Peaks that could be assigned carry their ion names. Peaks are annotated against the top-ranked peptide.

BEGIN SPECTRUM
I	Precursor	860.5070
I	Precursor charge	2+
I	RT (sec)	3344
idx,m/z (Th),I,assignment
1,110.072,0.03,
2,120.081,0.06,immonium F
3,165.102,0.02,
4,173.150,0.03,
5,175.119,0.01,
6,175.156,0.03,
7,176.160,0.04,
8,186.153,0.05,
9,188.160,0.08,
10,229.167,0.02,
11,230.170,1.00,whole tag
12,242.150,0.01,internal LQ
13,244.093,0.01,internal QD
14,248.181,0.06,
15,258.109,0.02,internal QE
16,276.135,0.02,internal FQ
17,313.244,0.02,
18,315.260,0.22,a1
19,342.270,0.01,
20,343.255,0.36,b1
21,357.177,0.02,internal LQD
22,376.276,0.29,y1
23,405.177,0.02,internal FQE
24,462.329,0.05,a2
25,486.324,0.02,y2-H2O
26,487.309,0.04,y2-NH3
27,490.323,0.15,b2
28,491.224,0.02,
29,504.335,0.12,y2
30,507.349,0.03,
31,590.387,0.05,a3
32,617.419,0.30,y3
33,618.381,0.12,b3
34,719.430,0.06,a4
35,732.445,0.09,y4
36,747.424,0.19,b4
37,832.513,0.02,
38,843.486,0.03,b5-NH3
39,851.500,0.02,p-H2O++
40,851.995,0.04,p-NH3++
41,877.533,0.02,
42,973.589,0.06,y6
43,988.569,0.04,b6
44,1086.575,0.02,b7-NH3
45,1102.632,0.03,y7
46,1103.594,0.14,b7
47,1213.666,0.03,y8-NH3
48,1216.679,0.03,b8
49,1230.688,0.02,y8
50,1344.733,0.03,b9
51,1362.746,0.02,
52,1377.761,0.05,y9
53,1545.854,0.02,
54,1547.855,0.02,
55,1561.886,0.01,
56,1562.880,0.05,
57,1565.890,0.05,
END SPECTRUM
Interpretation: (tmt)-LFQELQDLQK(tmt) [0.99]
Formula: C73[13C]8H132N16[15N]2O22
Mass error: +1.3 ppm
Explained intensity: 85%
Protein match: Rho guanine nucleotide exchange factor 10-like protein (Arhgef10l, A2AWP8)
Protein positions: 650-659
Taxon: Mus musculus
Order not fixed by the main ion series: L5-Q6

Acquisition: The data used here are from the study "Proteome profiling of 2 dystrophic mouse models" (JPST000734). The sample comes from Mus musculus. Sample conditions: strain: C57BL/6 background; material: tibialis anterior muscle; health: mixed: healthy and Duchenne muscular dystrophy models; multiplexed genotypes: wild type, mdx, mdx52 (3 mice each); fraction: IEF fraction 40. The proteins were cleaved with trypsin. Instrument: Q Exactive; fragmentation: HCD.